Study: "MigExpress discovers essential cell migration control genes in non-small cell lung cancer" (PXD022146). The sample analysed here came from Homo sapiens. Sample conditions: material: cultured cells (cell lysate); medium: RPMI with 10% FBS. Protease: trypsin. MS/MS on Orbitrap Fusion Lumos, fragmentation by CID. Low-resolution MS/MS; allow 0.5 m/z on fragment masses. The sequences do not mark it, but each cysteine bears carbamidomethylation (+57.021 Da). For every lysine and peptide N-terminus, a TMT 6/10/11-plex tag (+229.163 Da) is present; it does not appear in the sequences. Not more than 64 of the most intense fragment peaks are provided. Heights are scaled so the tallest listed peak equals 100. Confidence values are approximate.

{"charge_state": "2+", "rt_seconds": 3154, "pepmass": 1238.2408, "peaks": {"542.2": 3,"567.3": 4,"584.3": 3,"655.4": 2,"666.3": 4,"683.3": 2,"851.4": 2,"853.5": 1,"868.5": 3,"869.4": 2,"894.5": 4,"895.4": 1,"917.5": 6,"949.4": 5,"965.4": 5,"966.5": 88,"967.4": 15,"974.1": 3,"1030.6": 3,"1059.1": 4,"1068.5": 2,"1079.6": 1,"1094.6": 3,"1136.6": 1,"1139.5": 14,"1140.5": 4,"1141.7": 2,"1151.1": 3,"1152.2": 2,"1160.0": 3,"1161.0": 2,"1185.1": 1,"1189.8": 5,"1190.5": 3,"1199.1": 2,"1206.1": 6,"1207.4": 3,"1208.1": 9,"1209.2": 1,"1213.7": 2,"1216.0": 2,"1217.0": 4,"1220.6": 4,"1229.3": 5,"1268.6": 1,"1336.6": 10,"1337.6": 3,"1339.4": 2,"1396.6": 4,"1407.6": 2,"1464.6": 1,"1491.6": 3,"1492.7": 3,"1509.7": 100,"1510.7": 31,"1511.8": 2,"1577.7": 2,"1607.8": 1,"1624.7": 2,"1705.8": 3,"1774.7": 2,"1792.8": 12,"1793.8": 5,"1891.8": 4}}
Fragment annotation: {"1139.5": "y11", "1396.6": "y14 +GAE", "1509.7": "y15 +L", "1624.7": "y16 +D", "1792.8": "y18 +PA", "1891.8": "y19 +V", "584.3": "b3 +VVR", "683.3": "b4 +V", "851.4": "b6 +PA", "966.5": "b7 +D", "1136.6": "b9 +LG", "1336.6": "b11 +AE", "1705.8": "b15", "917.5": "b16²⁺ +Q", "1059.1": "b19²⁺ +LLG", "1094.6": "b20²⁺ +A", "1151.1": "b21²⁺ +L", "1491.6": "y15-H2O", "1492.7": "y15-NH3", "567.3": "b3-NH3", "666.3": "b4-NH3", "949.4": "b7-NH3", "1190.5": "b10-NH3", "1229.3": "p-H2O²⁺", "967.4": "b7+i", "1140.5": "y11+i", "1337.6": "b11+i", "1510.7": "y15+i", "1793.8": "y18+i"}
Candidates:
1. VVRVPADLGAEAGLQQLLGALR (very high, 99%)
Monoisotopic mass: 2474.4536 Da; Explained intensity: 79%; Cleavages seen: 12 of 21; Residues whose order the peaks leave open: V1-R3, P5-A6, A10-E11, A12-Q15, L17-G19